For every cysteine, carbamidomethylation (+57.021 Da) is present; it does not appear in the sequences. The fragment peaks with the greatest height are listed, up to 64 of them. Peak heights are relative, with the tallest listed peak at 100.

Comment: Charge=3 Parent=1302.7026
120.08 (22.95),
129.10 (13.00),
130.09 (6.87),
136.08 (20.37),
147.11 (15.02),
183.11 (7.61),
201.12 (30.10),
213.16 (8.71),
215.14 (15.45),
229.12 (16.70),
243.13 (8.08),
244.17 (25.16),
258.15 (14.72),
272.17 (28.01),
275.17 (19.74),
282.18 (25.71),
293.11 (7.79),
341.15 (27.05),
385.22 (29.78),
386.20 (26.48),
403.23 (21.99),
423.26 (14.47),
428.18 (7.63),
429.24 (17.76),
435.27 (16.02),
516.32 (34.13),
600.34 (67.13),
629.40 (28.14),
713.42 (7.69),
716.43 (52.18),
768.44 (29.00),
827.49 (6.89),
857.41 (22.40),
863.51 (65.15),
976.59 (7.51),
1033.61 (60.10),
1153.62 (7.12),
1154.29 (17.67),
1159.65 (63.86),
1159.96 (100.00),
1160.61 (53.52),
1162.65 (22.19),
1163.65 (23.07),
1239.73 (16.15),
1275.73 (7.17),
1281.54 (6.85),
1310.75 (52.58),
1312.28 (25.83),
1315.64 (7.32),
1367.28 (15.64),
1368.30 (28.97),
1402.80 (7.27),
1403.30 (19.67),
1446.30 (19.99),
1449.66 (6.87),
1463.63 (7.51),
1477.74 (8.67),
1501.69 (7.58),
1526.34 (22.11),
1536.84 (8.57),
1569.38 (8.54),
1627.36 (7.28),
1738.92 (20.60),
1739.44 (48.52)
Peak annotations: y1 at 147.11, y3 at 275.17, y6 at 600.34, y7 at 713.42, y12 at 1239.73, y24++ at 1310.75, y25++ at 1367.28, y26++ at 1402.80, y27++ at 1446.30, y33++ at 1738.92, b2 at 201.12, b4 at 429.24, y1-H2O at 129.10, y1-NH3 at 130.09, y3-NH3 at 258.15, b2-H2O at 183.11, b3-H2O at 282.18, b15-H2O at 1477.74, int. PQD at 341.15, int. PQDS at 428.18, immonium F at 120.08, immonium Y at 136.08, y26++ isotope at 1403.30
Peptide candidates: {"VTVEPQDSGTSALPLVSLFFYVVTDGKEVLLPEVGAK selected as M+1": "highly likely, 90%"}
Mods: none
Formula: C180H286N40O56
Theoretical neutral mass: 3904.0761 Da
Backbone bonds with an ion: 11 of 36
Protein: Mannosyl-oligosaccharide glucosidase (MOGS, Q13724)
Position in protein: 188-224
Neutral mass: 3905.086 Da (M+1 peak)

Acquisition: Source species: Homo sapiens. Proteins were digested with trypsin. For these spectra the fragmentation method was HCD.